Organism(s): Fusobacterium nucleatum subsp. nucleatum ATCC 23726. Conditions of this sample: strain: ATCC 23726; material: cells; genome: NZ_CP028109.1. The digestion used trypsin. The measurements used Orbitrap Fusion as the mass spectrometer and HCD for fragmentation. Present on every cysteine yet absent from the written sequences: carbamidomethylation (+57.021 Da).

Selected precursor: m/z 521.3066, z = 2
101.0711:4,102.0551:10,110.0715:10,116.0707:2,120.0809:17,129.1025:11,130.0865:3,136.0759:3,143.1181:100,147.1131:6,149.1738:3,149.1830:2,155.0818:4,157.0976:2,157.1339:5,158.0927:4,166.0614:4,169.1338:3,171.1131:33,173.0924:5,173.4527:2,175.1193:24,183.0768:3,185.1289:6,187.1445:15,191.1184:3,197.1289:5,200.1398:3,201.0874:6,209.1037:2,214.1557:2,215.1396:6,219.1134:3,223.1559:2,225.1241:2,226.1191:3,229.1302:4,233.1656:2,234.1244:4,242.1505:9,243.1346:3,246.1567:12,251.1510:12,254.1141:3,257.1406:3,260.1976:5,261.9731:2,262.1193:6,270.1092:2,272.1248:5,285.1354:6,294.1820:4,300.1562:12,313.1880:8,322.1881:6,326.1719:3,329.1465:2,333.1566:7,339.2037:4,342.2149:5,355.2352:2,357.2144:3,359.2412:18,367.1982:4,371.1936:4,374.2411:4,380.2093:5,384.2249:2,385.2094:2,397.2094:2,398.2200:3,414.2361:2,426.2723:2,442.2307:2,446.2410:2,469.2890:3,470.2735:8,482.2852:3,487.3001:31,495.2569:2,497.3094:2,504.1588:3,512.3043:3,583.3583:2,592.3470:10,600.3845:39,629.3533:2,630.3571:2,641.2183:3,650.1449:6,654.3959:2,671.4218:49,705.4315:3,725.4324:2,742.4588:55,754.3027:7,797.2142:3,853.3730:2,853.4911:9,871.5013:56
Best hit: GIEAALQLAR, 99%
Modified residues: none | Bonds covered: 8 of 9 | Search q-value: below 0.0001 | Taxon: Fusobacterium nucleatum | Order not shown by the fragments: G1-I2
Assigned peaks:
Imm-Q	101.0711
Imm-E	102.0551
a2	143.1181
internal AL-CO	157.1339
y1-NH3	158.0927
b2	171.1131
internal EA-CO	173.0924
y1	175.1193
internal EA-H2O	183.0768
internal AL	185.1289
internal EA	201.0874
internal LQ-CO	214.1557
internal IE-CO	215.1396
internal IE-H2O	225.1241
y2-NH3	229.1302
internal LQ	242.1505
internal IE	243.1346
y2	246.1567
internal EAA-H2O	254.1141
internal EAA	272.1248
b3	300.1562
internal ALQ	313.1880
y3-NH3	342.2149
internal LQL	355.2352
y3	359.2412
b4	371.1936
internal AALQ	384.2249
internal IEAA	385.2094
a5	414.2361
internal ALQL	426.2723
b5	442.2307
y4-H2O	469.2890
y4-NH3	470.2735
y4	487.3001
precursor-H2O++	512.3043
y5-NH3	583.3583
y5	600.3845
y6-NH3	654.3959
y6	671.4218
y7-NH3	725.4324
y7	742.4588
y8-H2O	853.4911
y8	871.5013